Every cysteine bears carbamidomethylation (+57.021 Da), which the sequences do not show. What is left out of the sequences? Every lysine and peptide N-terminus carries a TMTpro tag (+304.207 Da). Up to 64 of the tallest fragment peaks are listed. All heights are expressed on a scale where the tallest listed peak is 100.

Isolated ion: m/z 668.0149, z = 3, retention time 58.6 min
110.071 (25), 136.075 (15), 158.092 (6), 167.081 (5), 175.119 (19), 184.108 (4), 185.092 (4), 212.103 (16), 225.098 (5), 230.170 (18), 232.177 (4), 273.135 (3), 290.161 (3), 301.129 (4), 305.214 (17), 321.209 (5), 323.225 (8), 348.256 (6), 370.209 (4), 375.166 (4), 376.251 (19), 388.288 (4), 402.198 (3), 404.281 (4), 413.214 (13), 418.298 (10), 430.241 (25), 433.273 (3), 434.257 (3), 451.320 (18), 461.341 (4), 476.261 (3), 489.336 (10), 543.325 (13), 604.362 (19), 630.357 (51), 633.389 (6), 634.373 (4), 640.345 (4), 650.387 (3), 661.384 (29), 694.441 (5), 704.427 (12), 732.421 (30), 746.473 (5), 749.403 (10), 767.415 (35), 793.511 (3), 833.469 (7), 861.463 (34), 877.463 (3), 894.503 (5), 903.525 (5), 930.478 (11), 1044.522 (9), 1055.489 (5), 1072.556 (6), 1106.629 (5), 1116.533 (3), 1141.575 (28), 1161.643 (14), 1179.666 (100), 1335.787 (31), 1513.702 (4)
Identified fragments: 175.12 = y1; 430.24 = y4; 543.33 = y5; 630.36 = y6; 767.42 = y7; 930.48 = y8; 1044.52 = y9; 1141.58 = y10; 1513.70 = y14; 376.25 = b1; 489.34 = b2; 604.36 = b3; 661.38 = b4; 732.42 = b5; 861.46 = b6; 1072.56 = b8; 158.09 = y1-NH3; 413.21 = y4-NH3; 749.40 = y7-H2O; 348.26 = a1; 461.34 = a2; 633.39 = a4; 704.43 = a5; 833.47 = a6; 167.08 = int PS-H2O; 184.11 = int PN-CO; 185.09 = int PS; 212.10 = int PN; 225.10 = int HS; 273.14 = int YH-CO; 301.13 = int YH; 375.17 = int PNY; 110.07 = imm. H; 136.08 = imm. Y; 305.21 = intact tag
Peptide candidates:
1. ALN[+0.9840]GAEPNYHSLPSAR, 0.99
PTMs: deamidation on N3 | Chemical formula: C81[13C]7H137N23[15N]2O28 | Calculated monoisotopic mass: 2001.0240 Da | Precursor error: -0.6 ppm | Explained intensity: 64% | Bonds covered: 13 of 15 | Species: Mus musculus | Observed mass: 2001.023 Da | Residues the ladder does not order: P13-A15

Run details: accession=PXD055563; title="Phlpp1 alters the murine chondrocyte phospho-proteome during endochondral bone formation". Material from Mus musculus was analysed. Sample conditions: material: chondrocytes; extract: total protein (unenriched); fraction: 08. Proteins were cut into peptides with trypsin. Note that the instrument was Orbitrap Fusion Lumos.